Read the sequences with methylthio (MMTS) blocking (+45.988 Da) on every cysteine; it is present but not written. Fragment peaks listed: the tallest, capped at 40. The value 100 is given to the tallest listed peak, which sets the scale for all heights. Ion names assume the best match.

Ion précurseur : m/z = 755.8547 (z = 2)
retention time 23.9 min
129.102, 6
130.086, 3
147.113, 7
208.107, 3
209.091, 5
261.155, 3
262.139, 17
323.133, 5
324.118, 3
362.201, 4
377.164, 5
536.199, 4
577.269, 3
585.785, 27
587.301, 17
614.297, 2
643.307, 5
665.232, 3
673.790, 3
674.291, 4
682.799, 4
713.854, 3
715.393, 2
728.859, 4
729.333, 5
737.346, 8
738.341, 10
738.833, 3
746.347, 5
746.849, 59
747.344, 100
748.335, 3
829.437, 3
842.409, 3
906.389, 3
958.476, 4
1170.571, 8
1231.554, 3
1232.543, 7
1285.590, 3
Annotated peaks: 147.113 y1; 262.139 y2; 377.164 y3; 587.301 y5; 715.393 y6; 829.437 y7; 958.476 y8; 1170.571 y10; 585.785 y10(2+); 1285.590 y11; 643.307 y11(2+); 682.799 b12(2+); 129.102 y1-H2O; 130.086 y1-NH3; 577.269 y10-NH3(2+); 208.107 b2-H2O; 209.091 b2-NH3; 323.133 b3-H2O; 324.118 b3-NH3; 536.199 b5-NH3; 665.232 b6-NH3; 906.389 b8-H2O; 1231.554 b11-H2O; 1232.543 b11-NH3; 673.790 b12-H2O(2+); 674.291 b12-NH3(2+); 746.849 precursor-H2O(2+); 747.344 precursor-NH3(2+)
Best hit: QPDPDENKPLDDK [confident]
Backbone bonds with an ion: 9 of 12; Source protein: Calpastatin (Cast, P27321); Position in protein: 587-599; Protein's organism: Rattus norvegicus; Measured neutral mass: 1509.695 Da; Residues whose order the peaks leave open: Q1-P2, P4-D5, P9-L10

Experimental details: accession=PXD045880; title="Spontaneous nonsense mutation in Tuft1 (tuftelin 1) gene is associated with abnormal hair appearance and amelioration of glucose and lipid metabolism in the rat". The origin of the sample is Rattus norvegicus. Proteins were cut into peptides with trypsin. The mass spectrometer used was Orbitrap Exploris 480, with HCD as the fragmentation method.